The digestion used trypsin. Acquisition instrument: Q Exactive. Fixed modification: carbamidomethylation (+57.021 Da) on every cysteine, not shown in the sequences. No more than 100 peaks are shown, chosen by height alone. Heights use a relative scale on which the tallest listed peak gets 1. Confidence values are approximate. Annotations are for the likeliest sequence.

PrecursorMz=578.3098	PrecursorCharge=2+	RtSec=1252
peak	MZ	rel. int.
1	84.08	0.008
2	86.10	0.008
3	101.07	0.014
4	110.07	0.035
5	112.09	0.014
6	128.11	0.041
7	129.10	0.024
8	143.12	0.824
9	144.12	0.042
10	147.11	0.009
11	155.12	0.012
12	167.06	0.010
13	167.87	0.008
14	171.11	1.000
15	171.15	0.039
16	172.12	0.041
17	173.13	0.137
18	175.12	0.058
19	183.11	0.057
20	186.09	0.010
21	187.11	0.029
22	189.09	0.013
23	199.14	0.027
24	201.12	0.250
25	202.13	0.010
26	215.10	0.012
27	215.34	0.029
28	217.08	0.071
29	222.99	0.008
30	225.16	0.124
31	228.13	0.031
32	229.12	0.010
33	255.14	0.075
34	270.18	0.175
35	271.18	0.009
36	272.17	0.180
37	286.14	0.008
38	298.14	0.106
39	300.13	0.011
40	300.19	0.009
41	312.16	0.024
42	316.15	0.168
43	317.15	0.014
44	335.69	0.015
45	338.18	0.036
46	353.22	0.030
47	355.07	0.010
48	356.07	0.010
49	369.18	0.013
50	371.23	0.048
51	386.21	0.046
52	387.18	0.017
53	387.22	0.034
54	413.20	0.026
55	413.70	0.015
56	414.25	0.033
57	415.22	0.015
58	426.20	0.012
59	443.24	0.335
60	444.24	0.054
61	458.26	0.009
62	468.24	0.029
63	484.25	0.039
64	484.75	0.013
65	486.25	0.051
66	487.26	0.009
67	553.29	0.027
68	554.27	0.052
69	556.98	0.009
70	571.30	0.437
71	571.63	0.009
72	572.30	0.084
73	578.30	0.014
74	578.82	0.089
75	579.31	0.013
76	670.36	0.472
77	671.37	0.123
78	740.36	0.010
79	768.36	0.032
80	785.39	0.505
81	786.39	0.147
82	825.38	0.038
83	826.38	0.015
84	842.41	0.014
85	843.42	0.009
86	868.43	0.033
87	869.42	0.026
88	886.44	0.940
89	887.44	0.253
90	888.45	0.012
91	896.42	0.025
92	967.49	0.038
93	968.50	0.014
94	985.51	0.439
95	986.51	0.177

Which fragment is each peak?
y1 175.12, y2 272.17, y3 386.21, y4 443.24, y5 571.30, y6 670.36, y6^2+ 335.69, y7 785.39, y8 886.44, y9 985.51, b2 171.11, b3 270.18, b4 371.23, b5 486.25, y2-17 255.14, y5-17 554.27, y7-17 768.36, y8-18 868.43, y8-17 869.42, y9-18 967.49, y9-18^2+ 484.25, b4-18 353.22, b5-18 468.24, a2 143.12, a5 458.26, int VV-28 171.15, int VT-28 173.13, int VT-18 183.11, int QG 186.09, int DV-28 187.11, int TD-28 189.09, int VV 199.14, int VT 201.12, int DV 215.10, int TD 217.08, int VQ 228.13, int VTD-18 298.14, int QGN 300.13, int VVT 300.19, int VTD 316.15, int VVTD 415.22, Q immonium 101.07, R-17 immonium 112.09, a2 isotope 144.12, b2 isotope 172.12, int VT isotope 202.13, b3 isotope 271.18, int VTD isotope 317.15, y4 isotope 444.24, y9-18^2+ isotope 484.75, b5 isotope 487.26, y5 isotope 572.30, y6 isotope 671.37, y7 isotope 786.39, y8 isotope 887.44, y8 2nd isotope 888.45, y9-18 isotope 968.50, y9 isotope 986.51

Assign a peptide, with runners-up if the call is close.
AVVTDVQGNPR (99%)

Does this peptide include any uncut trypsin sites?
None present.

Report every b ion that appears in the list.
b2, b3, b4 and b5.

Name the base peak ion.
That peak, m/z 171.11, is b2: the first 2 residues (AV), charge 1+.